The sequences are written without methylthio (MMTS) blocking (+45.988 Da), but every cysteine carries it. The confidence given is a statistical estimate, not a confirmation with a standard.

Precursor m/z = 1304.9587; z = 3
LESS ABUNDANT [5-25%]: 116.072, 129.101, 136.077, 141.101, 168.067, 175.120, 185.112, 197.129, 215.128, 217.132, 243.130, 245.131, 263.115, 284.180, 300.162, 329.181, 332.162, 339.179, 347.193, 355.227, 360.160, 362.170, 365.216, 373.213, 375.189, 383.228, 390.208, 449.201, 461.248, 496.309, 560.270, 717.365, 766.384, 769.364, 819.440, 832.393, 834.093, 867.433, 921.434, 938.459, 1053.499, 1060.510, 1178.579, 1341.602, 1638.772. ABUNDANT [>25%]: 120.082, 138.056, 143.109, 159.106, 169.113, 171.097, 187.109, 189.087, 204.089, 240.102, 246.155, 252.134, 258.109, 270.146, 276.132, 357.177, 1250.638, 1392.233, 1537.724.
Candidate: STSVFDPFSIDVFDPFKELGFPVSNSGETSAFANTR - 90%
Molecular formula: C178H258N42O58 | Theoretical neutral mass: 3911.8530 Da | Precursor error: +0.3 ppm | Explained intensity: 34% | Bond coverage: 12 of 35 | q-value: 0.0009
Marked peaks: b3-H2O+ at 258.109 | b4-H2O+ at 357.177 | Imm-F at 120.082 | y15+ at 1537.724 | b2+ at 189.087 | y1+ at 175.120 | y15++ at 769.364 | y22++ at 1178.579 | y13+ at 1341.602 | y30++ at 1638.772 | y8+ at 867.433 | int PFSID at 560.270 | y10+ at 1053.499 | b4+ at 375.189 | y4+ at 461.248 | y3+ at 390.208 | int PFS at 332.162 | y7+ at 766.384 | int SVFD at 449.201 | int VFD at 362.170 | a4+ at 347.193

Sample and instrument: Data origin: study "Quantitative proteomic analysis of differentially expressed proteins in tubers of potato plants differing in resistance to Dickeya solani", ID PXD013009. Species of origin: Solanum tuberosum. Sample details: material: tuber tissue. Digestion of the proteins employed trypsin. Instrument used: Q Exactive.